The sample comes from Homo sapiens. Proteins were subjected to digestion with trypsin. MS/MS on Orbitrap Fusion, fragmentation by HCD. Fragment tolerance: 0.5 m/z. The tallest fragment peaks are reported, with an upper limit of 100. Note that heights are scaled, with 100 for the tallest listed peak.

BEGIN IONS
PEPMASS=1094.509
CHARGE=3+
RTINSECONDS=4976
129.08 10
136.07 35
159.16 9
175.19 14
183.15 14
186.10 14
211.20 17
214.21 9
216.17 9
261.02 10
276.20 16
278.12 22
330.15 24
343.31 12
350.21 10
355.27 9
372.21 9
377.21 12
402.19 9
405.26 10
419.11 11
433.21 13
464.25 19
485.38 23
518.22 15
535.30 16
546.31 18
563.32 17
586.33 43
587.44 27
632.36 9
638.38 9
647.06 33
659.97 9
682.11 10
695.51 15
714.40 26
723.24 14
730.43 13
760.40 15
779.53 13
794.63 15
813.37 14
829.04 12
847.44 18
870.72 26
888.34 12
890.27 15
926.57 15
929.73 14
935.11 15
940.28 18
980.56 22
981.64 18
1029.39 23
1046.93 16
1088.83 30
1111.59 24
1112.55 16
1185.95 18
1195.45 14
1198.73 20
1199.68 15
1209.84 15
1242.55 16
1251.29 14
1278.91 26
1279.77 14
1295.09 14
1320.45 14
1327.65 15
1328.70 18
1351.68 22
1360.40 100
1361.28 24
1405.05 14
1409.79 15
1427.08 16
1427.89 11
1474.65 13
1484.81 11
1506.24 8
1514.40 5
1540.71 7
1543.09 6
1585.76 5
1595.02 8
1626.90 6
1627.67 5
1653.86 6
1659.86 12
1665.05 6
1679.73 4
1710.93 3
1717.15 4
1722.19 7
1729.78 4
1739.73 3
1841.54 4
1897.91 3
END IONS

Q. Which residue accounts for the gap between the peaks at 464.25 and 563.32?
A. The residue mass of valine (V) is 99.07, which matches the gap of 99.07.

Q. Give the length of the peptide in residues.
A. Its length is 27 residues.

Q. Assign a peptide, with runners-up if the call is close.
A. GEYNVYSTFQSHEPEFDYLKSLEIEEK (near certain, 99%)

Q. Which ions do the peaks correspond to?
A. y1-H2O at 129.08, imm Y at 136.07, a2 at 159.16, y2 at 276.20, b3 at 350.21, y3 at 405.26, b4 at 464.25, y4 at 518.22, a5 at 535.30, b5-NH3 at 546.31, b5 at 563.32, b10-H2O 2+ at 586.33, y5 at 647.06, y6 at 760.40, b7 at 813.37, y7 at 847.44, y14 2+ at 870.72, y15 2+ at 935.11, y23 3+ at 940.28, y17 2+ at 1046.93, y21 2+ at 1278.91, y22 2+ at 1360.40, y23 2+ at 1409.79, y14 at 1739.73, b16-H2O at 1897.91